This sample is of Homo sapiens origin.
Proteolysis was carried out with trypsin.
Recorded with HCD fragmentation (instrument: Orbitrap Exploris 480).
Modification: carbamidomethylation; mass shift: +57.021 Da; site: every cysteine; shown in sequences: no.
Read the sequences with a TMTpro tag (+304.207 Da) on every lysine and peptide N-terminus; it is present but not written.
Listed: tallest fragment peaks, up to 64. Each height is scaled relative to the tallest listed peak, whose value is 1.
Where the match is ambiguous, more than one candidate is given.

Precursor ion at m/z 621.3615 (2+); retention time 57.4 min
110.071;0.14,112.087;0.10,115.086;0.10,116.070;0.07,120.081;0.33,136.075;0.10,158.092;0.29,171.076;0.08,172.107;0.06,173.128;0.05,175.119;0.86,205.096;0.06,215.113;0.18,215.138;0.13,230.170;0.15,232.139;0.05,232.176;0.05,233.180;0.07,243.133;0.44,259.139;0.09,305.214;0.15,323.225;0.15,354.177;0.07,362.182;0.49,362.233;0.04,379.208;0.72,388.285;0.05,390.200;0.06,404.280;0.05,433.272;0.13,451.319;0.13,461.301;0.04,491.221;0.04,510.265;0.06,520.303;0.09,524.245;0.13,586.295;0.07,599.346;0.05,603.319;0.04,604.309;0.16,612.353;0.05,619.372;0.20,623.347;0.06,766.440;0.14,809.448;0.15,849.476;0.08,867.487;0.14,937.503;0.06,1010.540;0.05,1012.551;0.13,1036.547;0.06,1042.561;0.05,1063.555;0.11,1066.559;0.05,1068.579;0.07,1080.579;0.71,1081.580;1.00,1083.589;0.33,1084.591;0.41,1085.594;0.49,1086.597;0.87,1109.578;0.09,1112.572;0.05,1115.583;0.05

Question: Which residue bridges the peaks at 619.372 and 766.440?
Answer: The peaks are 147.068 apart, matching phenylalanine (F) with residue mass 147.068.

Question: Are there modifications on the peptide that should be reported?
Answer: No reportable modification.

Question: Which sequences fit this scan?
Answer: QSVFTVTR - confident

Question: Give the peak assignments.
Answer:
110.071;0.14 ?,112.087;0.10 imm R-NH3,115.086;0.10 ?,116.070;0.07 ?,120.081;0.33 imm F,136.075;0.10 ?,158.092;0.29 y1-NH3,171.076;0.08 ?,172.107;0.06 ?,173.128;0.05 ?,175.119;0.86 y1,205.096;0.06 ?,215.113;0.18 ?,215.138;0.13 ?,230.170;0.15 ?,232.139;0.05 ?,232.176;0.05 ?,233.180;0.07 ?,243.133;0.44 ?,259.139;0.09 y2-NH3,305.214;0.15 tag ion,323.225;0.15 ?,354.177;0.07 ?,362.182;0.49 ?,362.233;0.04 ?,379.208;0.72 ?,388.285;0.05 ?,390.200;0.06 ?,404.280;0.05 ?,433.272;0.13 b1,451.319;0.13 ?,461.301;0.04 ?,491.221;0.04 ?,510.265;0.06 ?,520.303;0.09 b2,524.245;0.13 ?,586.295;0.07 ?,599.346;0.05 ?,603.319;0.04 ?,604.309;0.16 ?,612.353;0.05 p-H2O^2,619.372;0.20 b3,623.347;0.06 y5,766.440;0.14 b4,809.448;0.15 y7,849.476;0.08 b5-H2O,867.487;0.14 b5,937.503;0.06 ?,1010.540;0.05 ?,1012.551;0.13 ?,1036.547;0.06 ?,1042.561;0.05 ?,1063.555;0.11 ?,1066.559;0.05 ?,1068.579;0.07 ?,1080.579;0.71 ?,1081.580;1.00 ?,1083.589;0.33 ?,1084.591;0.41 ?,1085.594;0.49 ?,1086.597;0.87 ?,1109.578;0.09 ?,1112.572;0.05 ?,1115.583;0.05 ?

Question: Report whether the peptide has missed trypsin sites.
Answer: Missed cleavages: none.